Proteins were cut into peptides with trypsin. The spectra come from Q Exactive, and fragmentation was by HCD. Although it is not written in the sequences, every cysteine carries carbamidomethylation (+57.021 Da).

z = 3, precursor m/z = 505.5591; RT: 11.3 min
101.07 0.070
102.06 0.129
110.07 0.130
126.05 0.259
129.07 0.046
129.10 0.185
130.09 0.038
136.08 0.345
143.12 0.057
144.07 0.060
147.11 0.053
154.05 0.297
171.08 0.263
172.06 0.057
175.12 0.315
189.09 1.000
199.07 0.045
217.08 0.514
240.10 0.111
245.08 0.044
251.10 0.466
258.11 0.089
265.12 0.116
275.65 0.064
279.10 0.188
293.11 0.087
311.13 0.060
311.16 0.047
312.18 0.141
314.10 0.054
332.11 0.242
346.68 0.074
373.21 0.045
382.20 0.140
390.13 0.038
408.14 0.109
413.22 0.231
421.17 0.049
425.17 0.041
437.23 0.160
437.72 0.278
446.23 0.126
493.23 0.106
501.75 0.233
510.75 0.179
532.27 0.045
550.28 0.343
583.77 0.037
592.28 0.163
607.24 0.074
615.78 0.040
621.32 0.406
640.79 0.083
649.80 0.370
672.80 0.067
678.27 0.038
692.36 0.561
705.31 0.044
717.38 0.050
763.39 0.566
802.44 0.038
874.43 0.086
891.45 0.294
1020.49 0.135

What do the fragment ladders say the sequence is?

The precursor, m/z 505.5591 with charge state 3+, has neutral mass 1513.655 Da.

y ladder, read from the C-terminal end, beginning with water plus a proton (19.018):
y1 175.12: +156.10 = R
y2 312.18: +137.06 = H
y3 413.22: +101.04 = T
y4 550.28: +137.06 = H
y5 621.32: +71.04 = A
y6 692.36: +71.04 = A
y7 763.39: +71.03 = A
y8 891.45: +128.06 = Q
y9 1020.49: +129.04 = E
The whole peptide (MH+) lies 494.17 above the last y ion, matching a gap that this step does not resolve

b series, read from the N-terminus, starting from a proton (1.007):
b2 217.08: +216.07 = a gap that may be D + T, or E + S (this step gives no order)
b3 332.11: +115.03 = D

Given the precursor mass, the b ion at 332.11 and the y ion at 1020.49 break bonds that are 163.07 apart: Y

Sequence with mass gaps: [216.07]DYEQAAAHTHR.

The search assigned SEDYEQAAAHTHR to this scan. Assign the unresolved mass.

216.07 = SE (calculated 216.075)
Total: 1513.655 Da calculated, 1513.655 Da from the precursor.

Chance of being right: 99%
Explained peaks: 189.09 a2, 763.39 y7, 692.36 y6, 217.08 b2, 251.10 int(DY-CO), 621.32 y5, 649.80 y11++, 136.08 imm Y, 550.28 y4, 175.12 y1, 891.45 y8, 437.72 y8-NH3++, 332.11 b3, 501.75 y9-H2O++, 413.22 y3, 279.10 int(DY), 510.75 y9++, 592.28 y10++, 437.23 y8-H2O++, 312.18 y2, 382.20 y7++, 1020.49 y9, 110.07 imm H, 102.06 imm E, 446.23 y8++, 265.12 int(YE-CO), 240.10 int(EQ-H2O), 408.14 int(EDY), 258.11 int(EQ), 293.11 int(YE), 874.43 y8-NH3, 640.79 y11-H2O++, 346.68 y6++, 101.07 imm Q, 275.65 y4++, 314.10 b3-H2O, 421.17 int(YEQ), 311.16 y5++, 199.07 b2-H2O, 532.27 y4-H2O, 705.31 y12-H2O++, 245.08 int(ED), 390.13 int(EDY-H2O), 583.77 y10-NH3++